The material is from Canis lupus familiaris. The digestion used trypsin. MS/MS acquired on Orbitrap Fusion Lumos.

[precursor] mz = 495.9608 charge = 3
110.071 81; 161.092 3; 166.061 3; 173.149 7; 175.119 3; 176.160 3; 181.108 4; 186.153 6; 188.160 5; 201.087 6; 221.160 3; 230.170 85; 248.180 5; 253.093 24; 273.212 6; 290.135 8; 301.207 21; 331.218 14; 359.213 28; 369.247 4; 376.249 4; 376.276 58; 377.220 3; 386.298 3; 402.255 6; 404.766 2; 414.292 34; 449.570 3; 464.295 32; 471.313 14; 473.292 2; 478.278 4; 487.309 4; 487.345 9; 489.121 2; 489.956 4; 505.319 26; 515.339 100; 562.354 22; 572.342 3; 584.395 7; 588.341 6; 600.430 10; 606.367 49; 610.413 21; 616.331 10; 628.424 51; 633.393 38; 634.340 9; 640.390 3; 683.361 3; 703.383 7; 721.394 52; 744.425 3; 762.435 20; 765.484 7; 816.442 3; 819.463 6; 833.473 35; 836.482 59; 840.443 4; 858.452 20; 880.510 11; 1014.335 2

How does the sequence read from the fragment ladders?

Precursor m/z 495.9608 at 3+ works out to 1484.861 Da neutral mass.

Here is the y series, read from the C-terminus and starting from water plus a proton (19.018):
y1 376.276: +357.258 = K(+229.16)
y2 505.319: +129.043 = E
y3 606.367: +101.048 = T
y4 721.394: +115.027 = D
y5 858.452: +137.058 = H
MH+ - last y ion: 627.42 = residues not identified by this step

b ladder (N-terminus first), start = proton (1.007):
b1 301.207: +300.200 = A with the terminal +229.16
b2 414.292: +113.085 = L/I
b3 515.339: +101.047 = T
b4 628.424: +113.085 = L/I
b5 765.484: +137.060 = H
b6 880.510: +115.026 = D
Gap between the last b ion and the whole peptide (MH+, less water): 587.35 = residues not identified by this step

Matched to (tmt)-ALTIHDTEK(tmt), 1484.860 Da calc. The mass differences alone cannot distinguish L from I.

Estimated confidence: high, 99%
Ions assigned: [(376.28, "y1+ +K(tmt)"), (505.32, "y2+ +E"), (606.37, "y3+ +T"), (721.39, "y4+ +D"), (858.45, "y5+ +H"), (301.21, "b1+ +(tmt)-A"), (414.29, "b2+ +L"), (515.34, "b3+ +T"), (628.42, "b4+ +I"), (765.48, "b5+ +H"), (880.51, "b6+ +D"), (487.31, "y2-H2O+"), (703.38, "y4-H2O+"), (840.44, "y5-H2O+"), (610.41, "b4-H2O+"), (273.21, "a1+"), (386.30, "a2+"), (487.35, "a3+"), (600.43, "a4+"), (489.96, "precursor-H2O+++"), (253.09, "int. HD"), (110.07, "imm. H"), (230.17, "whole tag")]